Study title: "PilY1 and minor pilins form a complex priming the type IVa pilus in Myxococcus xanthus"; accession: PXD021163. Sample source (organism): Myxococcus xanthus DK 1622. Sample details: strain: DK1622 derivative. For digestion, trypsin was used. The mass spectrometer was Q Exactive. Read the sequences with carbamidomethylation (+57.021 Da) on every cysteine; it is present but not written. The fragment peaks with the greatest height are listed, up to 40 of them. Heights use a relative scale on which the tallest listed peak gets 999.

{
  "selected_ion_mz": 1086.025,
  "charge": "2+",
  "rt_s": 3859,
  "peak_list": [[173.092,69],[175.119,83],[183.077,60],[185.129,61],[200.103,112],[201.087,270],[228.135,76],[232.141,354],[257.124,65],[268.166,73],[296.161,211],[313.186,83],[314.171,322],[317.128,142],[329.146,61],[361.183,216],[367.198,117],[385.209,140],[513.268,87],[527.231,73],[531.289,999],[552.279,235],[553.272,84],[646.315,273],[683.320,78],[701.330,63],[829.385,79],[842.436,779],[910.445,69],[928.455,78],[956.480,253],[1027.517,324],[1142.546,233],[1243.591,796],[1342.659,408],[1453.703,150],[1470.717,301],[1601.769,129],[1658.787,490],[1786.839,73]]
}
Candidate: EALAQGMQVTDANPVDGLEGR
Conf.: confident
Molecular formula: C89H147N27O34S; Share of listed intensity explained: 97%; Bonds covered: 17 of 20; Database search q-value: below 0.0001; Protein: Uracil phosphoribosyltransferase (MXAN_0123, Q1DG17); Protein positions: 174-194; Neutral mass: 2170.035 Da
Labelled peaks: y(1) 175.12, y(2) 232.14, y(3) 361.18, y(5) 531.29, y(6) 646.32, y(8) 842.44, y(9) 956.48, y(10) 1027.52, y(11) 1142.55, y(12) 1243.59, y(13) 1342.66, y(14) 1470.72, y(15) 1601.77, y(16) 1658.79, y(17) 1786.84, b(2) 201.09, b(3) 314.17, b(4) 385.21, b(5) 513.27, b(7) 701.33, b(8) 829.39, b(9) 928.46, y(14)-NH3 1453.70, b(2)-H2O 183.08, b(3)-H2O 296.16, b(4)-H2O 367.20, b(6)-H2O 552.28, b(7)-H2O 683.32, b(9)-H2O 910.45, a(2) 173.09, int(AL) 185.13, int(AQ) 200.10, int(QV) 228.14, int(AQG) 257.12, int(LAQ) 313.19, int(QGM) 317.13